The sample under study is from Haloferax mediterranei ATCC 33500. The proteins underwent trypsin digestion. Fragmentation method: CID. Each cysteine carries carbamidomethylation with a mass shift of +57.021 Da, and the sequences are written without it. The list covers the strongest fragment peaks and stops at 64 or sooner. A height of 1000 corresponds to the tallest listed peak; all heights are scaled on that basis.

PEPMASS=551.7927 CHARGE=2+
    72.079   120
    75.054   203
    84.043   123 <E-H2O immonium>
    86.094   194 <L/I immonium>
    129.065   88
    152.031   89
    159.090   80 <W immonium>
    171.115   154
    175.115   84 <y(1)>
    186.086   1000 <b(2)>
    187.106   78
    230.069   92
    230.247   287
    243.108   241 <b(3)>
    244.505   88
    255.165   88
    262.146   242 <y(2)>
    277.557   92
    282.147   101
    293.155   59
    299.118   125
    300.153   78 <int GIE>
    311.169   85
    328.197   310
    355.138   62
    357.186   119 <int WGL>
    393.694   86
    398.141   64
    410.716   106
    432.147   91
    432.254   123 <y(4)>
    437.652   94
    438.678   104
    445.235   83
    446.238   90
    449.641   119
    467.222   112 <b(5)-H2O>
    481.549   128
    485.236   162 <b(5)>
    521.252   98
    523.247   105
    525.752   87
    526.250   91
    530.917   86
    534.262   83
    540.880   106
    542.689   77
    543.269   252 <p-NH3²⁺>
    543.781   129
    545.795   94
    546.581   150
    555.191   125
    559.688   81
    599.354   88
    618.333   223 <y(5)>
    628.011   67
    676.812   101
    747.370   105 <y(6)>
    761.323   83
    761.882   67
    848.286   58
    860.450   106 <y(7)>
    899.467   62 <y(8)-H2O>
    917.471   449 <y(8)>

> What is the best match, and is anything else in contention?
#1 GQGIEWGLSR: 0.90

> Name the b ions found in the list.
b2, b3 and b5.